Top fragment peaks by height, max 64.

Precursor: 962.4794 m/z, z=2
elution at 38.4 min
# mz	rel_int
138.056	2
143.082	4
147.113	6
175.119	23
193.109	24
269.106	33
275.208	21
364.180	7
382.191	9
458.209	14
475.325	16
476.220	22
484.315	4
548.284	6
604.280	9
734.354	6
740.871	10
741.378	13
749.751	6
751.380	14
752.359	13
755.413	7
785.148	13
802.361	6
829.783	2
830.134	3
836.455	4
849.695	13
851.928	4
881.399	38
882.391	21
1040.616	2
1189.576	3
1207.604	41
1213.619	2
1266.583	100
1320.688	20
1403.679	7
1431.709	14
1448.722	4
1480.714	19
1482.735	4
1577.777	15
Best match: SMKEQLGENATMESIKK [99%]
Modified residues: none
Monoisotopic mass: 1922.9441 Da
Precursor mass error: +0.1 ppm
Bonds covered: 8 of 16
Neutral mass: 1922.944 Da
Fragment matches:
  147.113 y1
  275.208 y2
  475.325 y4
  836.455 y7
  1207.604 y11
  1320.688 y12
  1448.722 y13
  1577.777 y14
  476.220 b4
  604.280 b5
  1189.576 y11-H2O
  1431.709 y13-NH3
  458.209 b4-H2O

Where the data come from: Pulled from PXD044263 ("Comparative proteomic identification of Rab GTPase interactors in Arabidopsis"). Taxon: Arabidopsis thaliana. The sample: strain: Col-0; material: roots; treatment: naphthyl acetic acid; dose: 5 µM; time: 3 days after treatment (17 days growth); medium: 0.3x Murashige and Skoog, 1% sucrose, liquid; extract: anti-GFP co-immunoprecipitation of crosslinked microsomes. Proteins were digested with trypsin. Measured on Q Exactive.